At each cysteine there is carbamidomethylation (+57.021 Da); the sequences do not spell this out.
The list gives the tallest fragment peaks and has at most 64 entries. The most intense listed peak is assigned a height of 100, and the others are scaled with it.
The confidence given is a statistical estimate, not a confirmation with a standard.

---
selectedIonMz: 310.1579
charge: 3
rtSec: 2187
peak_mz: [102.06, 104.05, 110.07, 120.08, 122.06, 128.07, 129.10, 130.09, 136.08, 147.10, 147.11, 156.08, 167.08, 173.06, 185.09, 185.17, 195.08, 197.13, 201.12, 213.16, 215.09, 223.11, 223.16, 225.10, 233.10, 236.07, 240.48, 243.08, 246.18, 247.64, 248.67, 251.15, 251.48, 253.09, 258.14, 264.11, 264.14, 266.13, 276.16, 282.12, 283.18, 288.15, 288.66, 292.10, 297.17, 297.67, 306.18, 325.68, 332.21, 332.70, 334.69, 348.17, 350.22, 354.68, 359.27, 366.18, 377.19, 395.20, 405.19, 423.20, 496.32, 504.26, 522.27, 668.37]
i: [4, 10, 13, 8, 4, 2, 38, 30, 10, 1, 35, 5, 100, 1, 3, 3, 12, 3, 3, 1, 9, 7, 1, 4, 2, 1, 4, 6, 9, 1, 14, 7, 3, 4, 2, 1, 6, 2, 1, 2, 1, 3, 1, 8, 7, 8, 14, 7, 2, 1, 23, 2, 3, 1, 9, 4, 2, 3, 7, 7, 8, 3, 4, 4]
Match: EMGDHLVK
Confidence: firm
Molecular formula: C39H65N11O13S | Theoretical neutral mass: 927.4484 Da | Error: +3.7 ppm | Cleavages seen: 6 of 7 | Protein: 4-hydroxyphenylpyruvate dioxygenase (HPD, P32754) | Position in protein: 81-88 | Protein's organism: Homo sapiens | Precursor neutral mass: 927.452 Da | Residues whose order the peaks leave open: E1-M2
Peaks accounted for: a1 (102.06); imm M (104.05); imm H (110.07); y1-H2O (129.10); y1-NH3 (130.09); y1 (147.11); a2 (233.10); b2-H2O (243.08); y2 (246.18); y4^2 (248.67); y5-H2O^2 (297.17); y5-NH3^2 (297.67); y5^2 (306.18); y6-H2O^2 (325.68); y6^2 (334.69); internal HLV (350.22); y3 (359.27); internal DHL (366.18); internal GDHL (423.20); y4 (496.32); y6 (668.37)

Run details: Organism: Homo sapiens. The sample: method: Q Exactive, LC-MS/MS. Proteolysis was carried out with trypsin. Method used for fragmentation: HCD.